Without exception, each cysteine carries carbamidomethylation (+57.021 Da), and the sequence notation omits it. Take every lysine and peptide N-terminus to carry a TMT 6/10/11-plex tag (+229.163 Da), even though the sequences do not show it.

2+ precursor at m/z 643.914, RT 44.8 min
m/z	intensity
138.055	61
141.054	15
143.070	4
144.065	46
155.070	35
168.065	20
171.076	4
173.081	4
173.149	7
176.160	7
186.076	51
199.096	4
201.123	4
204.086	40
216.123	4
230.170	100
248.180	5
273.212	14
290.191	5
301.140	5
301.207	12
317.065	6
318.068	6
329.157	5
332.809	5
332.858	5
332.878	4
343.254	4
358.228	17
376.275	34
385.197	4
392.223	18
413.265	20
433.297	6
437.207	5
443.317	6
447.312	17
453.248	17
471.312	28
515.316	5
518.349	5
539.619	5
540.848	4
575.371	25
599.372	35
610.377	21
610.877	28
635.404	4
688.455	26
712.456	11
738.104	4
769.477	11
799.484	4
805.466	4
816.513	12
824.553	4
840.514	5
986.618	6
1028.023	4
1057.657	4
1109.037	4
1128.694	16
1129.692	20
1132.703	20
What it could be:
* AGLQLGAAK: high, 99%
Modified residues: only the fixed ones | Chemical formula: C52[13C]8H105N13[15N]2O15 | Monoisotopic mass: 1285.8124 Da | Intensity explained: 40% | Bond coverage: 8 of 8 | Taxon: Homo sapiens | Observed mass: 1285.813 Da | Peptide ends: one end was not made by the enzyme | Order not shown by the fragments: none
Assignments:
ion	m/z
y1	376.275
y2	447.312
y3	518.349
y4	575.371
y5	688.455
y6	816.513
y8	986.618
b1	301.207
b2	358.228
b3	471.312
b4	599.372
b5	712.456
b6	769.477
b7	840.514
y6-NH3	799.484
a1	273.212
a3	443.317
parent-NH3++	635.404
intact tag	230.170

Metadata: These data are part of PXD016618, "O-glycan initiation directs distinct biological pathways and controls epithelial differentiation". The sample derives from Homo sapiens. Enzyme used for proteolysis: trypsin.